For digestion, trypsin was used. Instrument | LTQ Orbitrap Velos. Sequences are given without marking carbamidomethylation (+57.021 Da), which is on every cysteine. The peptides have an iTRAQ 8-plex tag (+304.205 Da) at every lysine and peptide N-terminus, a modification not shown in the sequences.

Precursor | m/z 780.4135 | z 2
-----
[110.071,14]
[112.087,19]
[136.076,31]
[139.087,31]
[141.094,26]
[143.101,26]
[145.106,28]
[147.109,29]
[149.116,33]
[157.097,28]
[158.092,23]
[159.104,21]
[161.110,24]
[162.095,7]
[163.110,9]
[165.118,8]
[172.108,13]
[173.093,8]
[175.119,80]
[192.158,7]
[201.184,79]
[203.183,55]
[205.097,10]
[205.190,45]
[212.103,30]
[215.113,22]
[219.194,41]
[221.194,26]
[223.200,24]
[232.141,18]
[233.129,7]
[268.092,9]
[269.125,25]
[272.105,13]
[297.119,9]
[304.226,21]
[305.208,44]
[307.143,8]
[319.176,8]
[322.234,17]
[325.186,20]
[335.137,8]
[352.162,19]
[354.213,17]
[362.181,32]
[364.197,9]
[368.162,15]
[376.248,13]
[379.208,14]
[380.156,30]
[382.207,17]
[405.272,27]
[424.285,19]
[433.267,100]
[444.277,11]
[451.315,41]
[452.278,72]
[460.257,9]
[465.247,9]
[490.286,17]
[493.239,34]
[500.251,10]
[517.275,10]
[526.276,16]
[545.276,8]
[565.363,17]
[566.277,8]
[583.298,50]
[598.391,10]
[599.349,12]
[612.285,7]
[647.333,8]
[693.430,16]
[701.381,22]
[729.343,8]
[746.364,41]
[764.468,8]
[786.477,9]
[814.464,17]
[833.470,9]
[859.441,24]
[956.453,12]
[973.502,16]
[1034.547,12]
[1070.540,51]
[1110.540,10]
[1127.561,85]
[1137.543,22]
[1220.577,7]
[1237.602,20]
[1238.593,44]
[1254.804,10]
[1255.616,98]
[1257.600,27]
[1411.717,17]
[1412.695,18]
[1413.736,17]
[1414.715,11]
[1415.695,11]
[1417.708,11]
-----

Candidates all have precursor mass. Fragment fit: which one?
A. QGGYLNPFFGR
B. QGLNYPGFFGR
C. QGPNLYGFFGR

Answer: C (QGPNLYGFFGR). b and y ions matched in the spectrum: 9 for A, 10 for B and 15 for C.

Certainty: 0.99
Interpreted peaks:
m/z 112.087: imm R-NH3
m/z 136.076: imm Y
m/z 158.092: y1-NH3
m/z 175.119: y1
m/z 215.113: y2-NH3
m/z 232.141: y2
m/z 269.125: internal GPN
m/z 325.186: internal PNL
m/z 352.162: internal GFF
m/z 362.181: y3-NH3
m/z 368.162: internal YGF
m/z 379.208: y3
m/z 382.207: internal GPNL
m/z 405.272: a1
m/z 433.267: b1
m/z 490.286: b2
m/z 526.276: y4
m/z 566.277: y5-NH3
m/z 583.298: y5
m/z 701.381: b4
m/z 729.343: y6-NH3
m/z 746.364: y6
m/z 786.477: a5
m/z 814.464: b5
m/z 859.441: y7
m/z 956.453: y8-NH3
m/z 973.502: y8
m/z 1034.547: b7
m/z 1070.540: y9
m/z 1110.540: y10-NH3
m/z 1127.561: y10